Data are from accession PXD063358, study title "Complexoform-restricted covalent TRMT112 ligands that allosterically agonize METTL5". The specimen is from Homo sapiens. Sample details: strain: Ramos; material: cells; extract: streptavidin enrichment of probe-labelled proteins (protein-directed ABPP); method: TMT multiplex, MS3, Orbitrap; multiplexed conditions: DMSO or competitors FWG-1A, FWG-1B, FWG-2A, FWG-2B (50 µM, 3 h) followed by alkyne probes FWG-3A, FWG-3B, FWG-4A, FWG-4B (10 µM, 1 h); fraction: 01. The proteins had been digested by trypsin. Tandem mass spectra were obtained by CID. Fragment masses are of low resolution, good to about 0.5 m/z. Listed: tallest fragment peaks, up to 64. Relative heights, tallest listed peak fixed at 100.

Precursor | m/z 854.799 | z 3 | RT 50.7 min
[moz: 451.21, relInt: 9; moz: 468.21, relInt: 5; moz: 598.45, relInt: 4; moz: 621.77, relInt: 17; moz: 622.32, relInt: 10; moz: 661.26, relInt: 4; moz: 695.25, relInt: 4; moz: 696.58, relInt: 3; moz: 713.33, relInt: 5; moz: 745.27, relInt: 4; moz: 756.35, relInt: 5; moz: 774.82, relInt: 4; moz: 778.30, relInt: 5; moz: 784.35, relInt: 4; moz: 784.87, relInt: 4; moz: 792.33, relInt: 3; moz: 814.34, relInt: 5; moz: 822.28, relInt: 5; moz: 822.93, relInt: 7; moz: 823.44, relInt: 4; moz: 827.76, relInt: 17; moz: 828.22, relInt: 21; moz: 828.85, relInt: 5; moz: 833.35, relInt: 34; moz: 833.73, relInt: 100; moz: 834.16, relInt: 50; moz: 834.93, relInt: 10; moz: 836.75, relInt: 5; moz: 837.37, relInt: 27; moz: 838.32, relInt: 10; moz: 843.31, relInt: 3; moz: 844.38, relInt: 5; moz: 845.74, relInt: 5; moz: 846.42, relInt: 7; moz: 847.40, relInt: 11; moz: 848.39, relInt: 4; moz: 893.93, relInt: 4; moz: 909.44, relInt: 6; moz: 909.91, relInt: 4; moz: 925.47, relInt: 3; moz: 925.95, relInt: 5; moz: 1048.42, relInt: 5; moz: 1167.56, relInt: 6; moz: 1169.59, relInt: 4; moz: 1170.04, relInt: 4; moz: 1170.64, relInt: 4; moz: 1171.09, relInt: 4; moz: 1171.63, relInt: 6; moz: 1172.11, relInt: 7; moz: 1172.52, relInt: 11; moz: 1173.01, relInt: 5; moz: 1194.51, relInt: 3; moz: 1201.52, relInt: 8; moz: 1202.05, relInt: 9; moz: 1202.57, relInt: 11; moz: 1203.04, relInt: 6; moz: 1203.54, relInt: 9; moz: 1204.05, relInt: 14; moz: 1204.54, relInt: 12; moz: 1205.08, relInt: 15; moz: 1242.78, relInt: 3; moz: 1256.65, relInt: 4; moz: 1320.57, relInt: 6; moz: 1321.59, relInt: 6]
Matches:
1. [TMTpro]-YASSPK[TMTpro]PNNSYM[Oxidation]FK[TMTpro], probability 90%
Mods: a TMTpro tag on the N-terminus, a TMTpro tag on K6, oxidation on M12 and a TMTpro tag on K14
Explained intensity: 12%
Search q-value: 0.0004
Source protein: Glucocorticoid-induced transcript 1 protein (GLCCI1, Q86VQ1)
Taxon: Homo sapiens
Interpreted peaks:
b10(2+) 828.22
b6(2+) 621.77
y1 451.21
y8 1320.57
b11(2+) 909.44
b1 468.21
b4 713.33
y10(2+) 925.47
b6 1242.78